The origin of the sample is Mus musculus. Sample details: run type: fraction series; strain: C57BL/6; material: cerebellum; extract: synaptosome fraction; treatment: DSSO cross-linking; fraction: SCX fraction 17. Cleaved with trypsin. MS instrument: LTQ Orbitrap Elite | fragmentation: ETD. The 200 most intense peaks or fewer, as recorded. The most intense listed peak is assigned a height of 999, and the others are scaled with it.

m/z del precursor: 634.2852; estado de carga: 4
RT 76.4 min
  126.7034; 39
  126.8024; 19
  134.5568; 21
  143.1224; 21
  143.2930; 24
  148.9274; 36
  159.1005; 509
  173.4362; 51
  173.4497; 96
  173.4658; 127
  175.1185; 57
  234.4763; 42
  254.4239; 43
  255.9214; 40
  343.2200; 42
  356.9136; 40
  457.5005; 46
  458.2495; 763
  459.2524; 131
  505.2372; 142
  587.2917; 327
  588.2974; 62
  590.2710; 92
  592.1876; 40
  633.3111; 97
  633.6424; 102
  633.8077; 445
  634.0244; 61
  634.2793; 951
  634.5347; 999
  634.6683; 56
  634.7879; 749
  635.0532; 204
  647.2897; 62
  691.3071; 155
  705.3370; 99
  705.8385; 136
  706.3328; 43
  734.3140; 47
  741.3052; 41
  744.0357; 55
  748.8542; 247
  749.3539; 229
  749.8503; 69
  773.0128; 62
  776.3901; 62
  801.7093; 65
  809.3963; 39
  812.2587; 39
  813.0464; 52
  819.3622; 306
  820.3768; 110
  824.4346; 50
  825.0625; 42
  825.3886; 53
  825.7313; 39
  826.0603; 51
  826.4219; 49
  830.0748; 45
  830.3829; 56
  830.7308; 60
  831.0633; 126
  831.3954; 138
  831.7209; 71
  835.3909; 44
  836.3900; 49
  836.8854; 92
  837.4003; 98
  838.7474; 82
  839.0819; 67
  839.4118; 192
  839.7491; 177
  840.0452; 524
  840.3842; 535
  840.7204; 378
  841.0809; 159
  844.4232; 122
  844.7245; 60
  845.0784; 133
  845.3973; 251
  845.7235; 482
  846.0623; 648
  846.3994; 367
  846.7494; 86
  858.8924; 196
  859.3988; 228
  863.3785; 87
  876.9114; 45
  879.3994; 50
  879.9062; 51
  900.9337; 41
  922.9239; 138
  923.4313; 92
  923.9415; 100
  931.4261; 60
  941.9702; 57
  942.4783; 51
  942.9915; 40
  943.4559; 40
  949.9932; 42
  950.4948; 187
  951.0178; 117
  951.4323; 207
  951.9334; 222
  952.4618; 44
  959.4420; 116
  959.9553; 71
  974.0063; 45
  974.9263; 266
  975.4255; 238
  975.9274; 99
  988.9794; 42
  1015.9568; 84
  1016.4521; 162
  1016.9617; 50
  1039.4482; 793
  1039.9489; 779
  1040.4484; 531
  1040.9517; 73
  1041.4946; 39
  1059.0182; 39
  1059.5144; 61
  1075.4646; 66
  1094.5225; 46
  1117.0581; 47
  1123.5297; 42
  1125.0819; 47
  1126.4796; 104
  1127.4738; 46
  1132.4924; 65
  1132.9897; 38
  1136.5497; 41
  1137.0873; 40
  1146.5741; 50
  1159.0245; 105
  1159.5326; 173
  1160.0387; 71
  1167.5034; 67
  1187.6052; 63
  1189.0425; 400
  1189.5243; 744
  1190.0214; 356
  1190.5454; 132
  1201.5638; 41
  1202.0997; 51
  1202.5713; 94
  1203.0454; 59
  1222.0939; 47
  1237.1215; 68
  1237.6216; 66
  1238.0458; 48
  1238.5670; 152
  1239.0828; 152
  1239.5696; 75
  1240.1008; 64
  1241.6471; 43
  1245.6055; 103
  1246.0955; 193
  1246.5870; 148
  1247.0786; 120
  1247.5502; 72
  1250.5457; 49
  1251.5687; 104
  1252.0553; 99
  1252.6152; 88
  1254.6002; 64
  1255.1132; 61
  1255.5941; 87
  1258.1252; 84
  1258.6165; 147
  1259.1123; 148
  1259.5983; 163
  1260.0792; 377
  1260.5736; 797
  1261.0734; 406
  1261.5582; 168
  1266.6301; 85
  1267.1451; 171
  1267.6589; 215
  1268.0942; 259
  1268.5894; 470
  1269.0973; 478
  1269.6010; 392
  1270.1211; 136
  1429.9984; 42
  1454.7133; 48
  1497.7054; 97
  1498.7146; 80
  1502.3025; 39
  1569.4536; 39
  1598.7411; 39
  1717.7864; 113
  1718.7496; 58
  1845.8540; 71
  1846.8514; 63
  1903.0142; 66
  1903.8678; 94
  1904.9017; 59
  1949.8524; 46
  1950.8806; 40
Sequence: DSEREGQGYSFVSRGEM(ox)EADIR
Chance of being right: 0.99
Modified residues: oxidation on M17; Chemical formula: C103H160N32O41S; Explained intensity: 26%; Backbone bonds with an ion: 12 of 21; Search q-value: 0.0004; Protein: MAGUK p55 subfamily member 2 (Mpp2, Q9WV34); Position in protein: 391-412; Observed mass: 2533.112 Da; Order not fixed by the main ion series: S2-R4, G8-Y9, F11-G15, E16-M17, A19-D20
Peak identities:
- 175.1185: y1
- 159.1005: z1
- 458.2495: z4
- 587.2917: z5
- 863.3785: z7
- 705.3370: z12++
- 748.8542: z13++
- 858.8924: z15++
- 922.9239: z16++
- 951.4323: z17++
- 1015.9568: z18++
- 801.7093: z21+++
- 505.2372: c4
- 691.3071: c6
- 819.3622: c7
- 1039.4482: c9
- 1126.4796: c10
- 974.9263: c17++
- 1132.4924: c20++
- 1189.0425: c21++
- 588.2974: z5+H
- 1497.7054: z13+H
- 1717.7864: z15+H
- 1845.8540: z16+H
- 459.2524: z4 isotope
- 705.8385: z12++ isotope
- 749.3539: z13++ isotope
- 749.8503: z13++ 2nd isotope
- 859.3988: z15++ isotope
- 923.4313: z16++ isotope
- 951.9334: z17++ isotope
- 975.4255: c17++ isotope
- 975.9274: c17++ 2nd isotope
- 1016.4521: z18++ isotope
- 1016.9617: z18++ 2nd isotope
- 1040.4484: c9 isotope
- 1127.4738: c10 isotope
- 1132.9897: c20++ isotope
- 1498.7146: z13+H isotope
- 1846.8514: z16+H isotope